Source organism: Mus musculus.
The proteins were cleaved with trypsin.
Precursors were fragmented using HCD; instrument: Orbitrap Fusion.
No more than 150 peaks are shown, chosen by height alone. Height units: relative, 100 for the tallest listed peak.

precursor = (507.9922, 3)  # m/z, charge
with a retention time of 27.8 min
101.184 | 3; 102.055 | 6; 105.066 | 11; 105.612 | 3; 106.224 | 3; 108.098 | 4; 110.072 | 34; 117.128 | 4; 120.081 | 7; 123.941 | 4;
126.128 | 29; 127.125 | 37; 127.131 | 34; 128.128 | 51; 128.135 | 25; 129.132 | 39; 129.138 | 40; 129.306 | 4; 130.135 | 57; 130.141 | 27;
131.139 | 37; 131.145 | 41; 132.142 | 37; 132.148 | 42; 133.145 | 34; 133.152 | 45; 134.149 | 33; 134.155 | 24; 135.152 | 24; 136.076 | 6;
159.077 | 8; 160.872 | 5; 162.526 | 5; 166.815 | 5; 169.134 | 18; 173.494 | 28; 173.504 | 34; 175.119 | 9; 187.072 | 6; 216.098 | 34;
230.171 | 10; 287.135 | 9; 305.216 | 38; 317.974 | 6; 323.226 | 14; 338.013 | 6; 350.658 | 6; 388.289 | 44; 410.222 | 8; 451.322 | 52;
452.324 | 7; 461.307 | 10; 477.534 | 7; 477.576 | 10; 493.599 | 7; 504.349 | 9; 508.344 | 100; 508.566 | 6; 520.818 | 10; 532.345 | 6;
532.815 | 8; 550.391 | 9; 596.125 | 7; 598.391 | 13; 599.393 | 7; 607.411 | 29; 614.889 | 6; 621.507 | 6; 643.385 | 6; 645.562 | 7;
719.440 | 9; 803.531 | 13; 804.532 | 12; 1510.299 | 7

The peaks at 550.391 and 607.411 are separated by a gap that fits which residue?
Gap of 57.020 observed, consistent with residue mass 57.021 for glycine (G).

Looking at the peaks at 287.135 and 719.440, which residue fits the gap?
Peak-to-peak difference 432.305; matches lysine (K) with a TMTpro tag, residue mass 432.302.

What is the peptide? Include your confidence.
SQAK[+304.2071]PVGVK[+304.2071], probability 0.99

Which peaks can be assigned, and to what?
130.135 = reporter, 451.322 = y1, 128.128 = reporter, 133.152 = reporter, 132.148 = reporter, 131.145 = reporter, 129.138 = reporter, 129.132 = reporter, 305.216 = cleaved tag, 131.139 = reporter, 127.125 = reporter, 132.142 = reporter, 127.131 = reporter, 216.098 = b2, 133.145 = reporter, 134.149 = reporter, 607.411 = y3, 126.128 = reporter, 130.141 = reporter, 128.135 = reporter, 135.152 = reporter, 134.155 = reporter, 803.531 = y5, 804.532 = y5 M+1, 550.391 = y2, 719.440 = b4, 287.135 = b3, 452.324 = y1 M+1